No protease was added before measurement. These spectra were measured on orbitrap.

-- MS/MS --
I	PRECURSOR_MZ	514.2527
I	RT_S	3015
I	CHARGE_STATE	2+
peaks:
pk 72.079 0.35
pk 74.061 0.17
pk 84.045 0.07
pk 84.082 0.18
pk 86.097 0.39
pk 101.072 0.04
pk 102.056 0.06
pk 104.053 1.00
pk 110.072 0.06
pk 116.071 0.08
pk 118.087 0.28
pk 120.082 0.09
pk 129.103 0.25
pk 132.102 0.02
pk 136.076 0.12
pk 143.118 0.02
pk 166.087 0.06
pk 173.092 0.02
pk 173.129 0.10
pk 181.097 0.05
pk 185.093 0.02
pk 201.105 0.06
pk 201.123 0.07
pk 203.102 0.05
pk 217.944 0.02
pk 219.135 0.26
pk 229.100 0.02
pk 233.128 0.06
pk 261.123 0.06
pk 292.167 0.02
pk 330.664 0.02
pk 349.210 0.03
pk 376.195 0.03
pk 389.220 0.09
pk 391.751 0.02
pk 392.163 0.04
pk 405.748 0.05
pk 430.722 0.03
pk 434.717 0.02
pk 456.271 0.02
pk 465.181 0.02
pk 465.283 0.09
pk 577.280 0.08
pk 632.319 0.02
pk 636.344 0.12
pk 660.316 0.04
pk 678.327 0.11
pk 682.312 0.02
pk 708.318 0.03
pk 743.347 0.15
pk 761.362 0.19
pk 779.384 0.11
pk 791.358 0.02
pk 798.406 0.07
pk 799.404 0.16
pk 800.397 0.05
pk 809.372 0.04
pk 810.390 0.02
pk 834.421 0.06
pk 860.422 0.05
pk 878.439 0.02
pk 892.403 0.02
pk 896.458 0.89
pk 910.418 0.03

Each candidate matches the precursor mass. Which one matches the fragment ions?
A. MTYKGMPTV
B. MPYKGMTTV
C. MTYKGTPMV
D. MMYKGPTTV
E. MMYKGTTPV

B fits best.

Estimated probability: 99%
Fragment annotation:
72.079	Imm-V
74.061	Imm-T
84.082	Imm-K-NH3
104.053	Imm-M
118.087	y1
136.076	Imm-Y
185.093	internal-TT-H2O
201.105	a2
201.123	y2-H2O
203.102	internal-TT
219.135	y2
229.100	b2
233.128	internal-PY-CO
261.123	internal-PY
292.167	internal-YK
389.220	internal-PYK
392.163	b3
577.280	b5
636.344	y6
678.327	internal-PYKGMT
708.318	b6
791.358	b7-H2O
799.404	y7
809.372	b7
878.439	y8-H2O
892.403	b8-H2O
896.458	y8
910.418	b8